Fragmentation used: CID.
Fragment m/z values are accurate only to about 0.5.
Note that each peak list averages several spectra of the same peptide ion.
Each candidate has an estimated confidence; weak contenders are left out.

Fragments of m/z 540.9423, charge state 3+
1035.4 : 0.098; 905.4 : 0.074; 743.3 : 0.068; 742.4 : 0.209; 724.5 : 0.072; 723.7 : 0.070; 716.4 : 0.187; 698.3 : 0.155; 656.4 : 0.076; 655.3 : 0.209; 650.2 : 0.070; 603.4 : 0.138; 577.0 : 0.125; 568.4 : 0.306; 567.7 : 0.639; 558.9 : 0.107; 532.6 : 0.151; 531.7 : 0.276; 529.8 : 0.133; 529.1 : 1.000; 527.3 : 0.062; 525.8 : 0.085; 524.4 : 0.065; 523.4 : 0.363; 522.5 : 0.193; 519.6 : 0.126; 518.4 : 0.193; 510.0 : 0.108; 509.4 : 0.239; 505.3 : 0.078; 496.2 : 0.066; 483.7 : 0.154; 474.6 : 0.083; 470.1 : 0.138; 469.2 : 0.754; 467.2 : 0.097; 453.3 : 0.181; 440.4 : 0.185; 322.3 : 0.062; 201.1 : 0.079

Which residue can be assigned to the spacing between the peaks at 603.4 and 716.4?
The two peaks differ by 113.0; this matches leucine or isoleucine (L/I), residue mass 113.1.

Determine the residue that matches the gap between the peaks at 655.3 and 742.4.
Taking the difference yields 87.1, in agreement with serine (S), residue mass 87.0.

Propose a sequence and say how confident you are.
M(+15.99)TGALILYSSVFM(+15.99)R (confidence 0.99)

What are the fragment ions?
322.3 y2+
440.4 b8++
453.3 y7++
469.2 y3+
470.1 y3+ M+1
483.7 b9++
510.0 y8++
518.4 b10-H2O++
527.3 b10++
567.7 b11-H2O++
568.4 y4+
577.0 b11++
603.4 b6+
655.3 y5+
656.4 y5+ M+1
716.4 b7+
742.4 y6+
743.3 y6+ M+1
905.4 y7+

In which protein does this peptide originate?
Probable mitochondrial pyruvate carrier 1 (mpc1, O74847), residues 65 to 78.

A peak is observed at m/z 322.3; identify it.
m/z 322.3 is y2+: the last 2 residues (MR), charge 1+.

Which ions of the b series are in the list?
b6, b7, b8, b9, b10 and b11.